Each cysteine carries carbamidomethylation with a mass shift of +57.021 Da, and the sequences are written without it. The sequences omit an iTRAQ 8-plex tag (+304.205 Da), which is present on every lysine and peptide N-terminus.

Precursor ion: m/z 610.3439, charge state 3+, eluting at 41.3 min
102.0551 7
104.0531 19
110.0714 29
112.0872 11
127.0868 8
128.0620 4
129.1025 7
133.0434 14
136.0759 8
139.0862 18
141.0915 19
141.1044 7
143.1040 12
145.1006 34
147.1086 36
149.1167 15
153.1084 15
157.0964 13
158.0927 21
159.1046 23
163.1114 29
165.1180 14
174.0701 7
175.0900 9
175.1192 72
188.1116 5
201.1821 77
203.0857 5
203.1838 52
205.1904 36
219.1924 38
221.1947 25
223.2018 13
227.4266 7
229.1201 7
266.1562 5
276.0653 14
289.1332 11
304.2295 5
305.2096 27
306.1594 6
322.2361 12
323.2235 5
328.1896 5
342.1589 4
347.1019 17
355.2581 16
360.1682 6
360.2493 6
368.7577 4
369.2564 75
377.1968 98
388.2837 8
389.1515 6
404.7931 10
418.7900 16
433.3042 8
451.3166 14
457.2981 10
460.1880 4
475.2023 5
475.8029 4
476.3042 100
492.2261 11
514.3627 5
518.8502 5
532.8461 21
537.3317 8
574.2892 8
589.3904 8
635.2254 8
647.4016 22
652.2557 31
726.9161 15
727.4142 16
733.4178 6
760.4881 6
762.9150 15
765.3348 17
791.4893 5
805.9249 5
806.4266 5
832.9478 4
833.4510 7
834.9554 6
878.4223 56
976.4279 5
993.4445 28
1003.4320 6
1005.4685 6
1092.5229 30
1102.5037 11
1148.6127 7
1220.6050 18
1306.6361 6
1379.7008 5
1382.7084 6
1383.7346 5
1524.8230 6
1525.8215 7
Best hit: KVDLICDAMR, 99%
Molecular formula: C64[13C]14H137N21[15N]2O22S2 | Theoretical neutral mass: 1828.0160 Da | Share of listed intensity explained: 45% | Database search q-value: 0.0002 | Observed mass: 1828.010 Da | Order not shown by the fragments: none
Fragment annotation: 104.0531 is Imm-M, 112.0872 is Imm-R-NH3, 133.0434 is Imm-C(cam), 158.0927 is y1-NH3, 175.1192 is y1, 289.1332 is y2-NH3, 305.2096 is cleaved tag, 306.1594 is y2, 347.1019 is CDA internal, 360.1682 is y3-NH3, 369.2564 is b1^2, 377.1968 is y3, 418.7900 is b2^2, 460.1880 is ICDA internal, 475.2023 is y4-NH3, 476.3042 is b3^2, 492.2261 is y4, 532.8461 is b4^2, 589.3904 is b5^2, 635.2254 is y5-NH3, 652.2557 is y5, 726.9161 is b7^2, 727.4142 is b7^2 13C, 765.3348 is y6, 878.4223 is y7, 976.4279 is y8-NH3, 993.4445 is y8, 1092.5229 is y9

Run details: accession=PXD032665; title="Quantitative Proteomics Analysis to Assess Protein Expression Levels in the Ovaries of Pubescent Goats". Material from Capra hircus was analysed. Sample conditions: strain: Anhui white goat; material: ovary; itraq mix: prepubertal and pubertal ovaries. Cleaved with trypsin. Data were collected on Q Exactive HF.